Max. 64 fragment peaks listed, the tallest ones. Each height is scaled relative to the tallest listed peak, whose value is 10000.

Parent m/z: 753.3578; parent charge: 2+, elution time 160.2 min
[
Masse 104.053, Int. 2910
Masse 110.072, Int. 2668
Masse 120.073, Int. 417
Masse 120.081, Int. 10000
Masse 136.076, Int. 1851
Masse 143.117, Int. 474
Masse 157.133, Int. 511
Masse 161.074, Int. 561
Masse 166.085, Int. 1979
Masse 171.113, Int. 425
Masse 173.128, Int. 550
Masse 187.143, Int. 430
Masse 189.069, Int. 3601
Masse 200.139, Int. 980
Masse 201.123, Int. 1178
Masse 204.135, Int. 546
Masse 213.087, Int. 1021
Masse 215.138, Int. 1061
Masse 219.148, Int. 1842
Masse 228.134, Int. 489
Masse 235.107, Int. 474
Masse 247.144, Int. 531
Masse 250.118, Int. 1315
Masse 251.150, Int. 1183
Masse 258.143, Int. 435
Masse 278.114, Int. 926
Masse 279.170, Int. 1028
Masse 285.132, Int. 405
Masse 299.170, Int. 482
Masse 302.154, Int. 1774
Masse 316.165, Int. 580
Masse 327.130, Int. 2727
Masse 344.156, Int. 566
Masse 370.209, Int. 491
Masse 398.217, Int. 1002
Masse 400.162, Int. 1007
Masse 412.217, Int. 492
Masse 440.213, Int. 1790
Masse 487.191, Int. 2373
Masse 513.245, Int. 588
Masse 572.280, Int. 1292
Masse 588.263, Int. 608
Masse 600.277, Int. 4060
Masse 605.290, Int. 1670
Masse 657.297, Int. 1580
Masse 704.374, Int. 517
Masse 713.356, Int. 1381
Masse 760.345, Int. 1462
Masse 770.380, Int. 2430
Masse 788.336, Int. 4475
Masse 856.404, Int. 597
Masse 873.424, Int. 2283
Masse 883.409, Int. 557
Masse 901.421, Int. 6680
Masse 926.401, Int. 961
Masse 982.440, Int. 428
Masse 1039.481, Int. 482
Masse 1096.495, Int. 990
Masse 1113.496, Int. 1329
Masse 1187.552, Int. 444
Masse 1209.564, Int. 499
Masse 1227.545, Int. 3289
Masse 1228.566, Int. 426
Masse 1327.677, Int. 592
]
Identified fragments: imm. M at 104.053, imm. H at 110.072, imm. F at 120.081, int(GL-CO) at 143.117, a2 at 161.074, y1 at 166.085, int(GL) at 171.113, int(LS-CO) at 173.128, b2 at 189.069, int(NL-CO) at 200.139, int(LS) at 201.123, int(PD) at 213.087, int(NL) at 228.134, int(HI) at 251.150, int(GLS) at 258.143, y2 at 279.170, int(FH) at 285.132, b3 at 302.154, int(PDN) at 327.130, int(FHI) at 398.217, int(DFH) at 400.162, int(IPDN) at 440.213, int(SDFH) at 487.191, int(DFHI) at 513.245, y5-NH3 at 588.263, y5 at 605.290, a7 at 760.345, b7 at 788.336, a8 at 873.424, b8-H2O at 883.409, b8 at 901.421, b10 at 1113.496, b11 at 1227.545
Proposed sequence: MGLSDFHIPDNLF
P(correct): 99%
Modified residues: none | Formula: C69H100N16O20S | Calculated mass: 1504.7021 Da | Explained intensity: 69% | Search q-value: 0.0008 | Precursor neutral mass: 1504.701 Da | Peptide ends: one end was not made by the enzyme | Order taken from the database: M1-G2, S4-H7, P9-D10

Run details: Protease: trypsin. Spectra were acquired on Q Exactive Plus.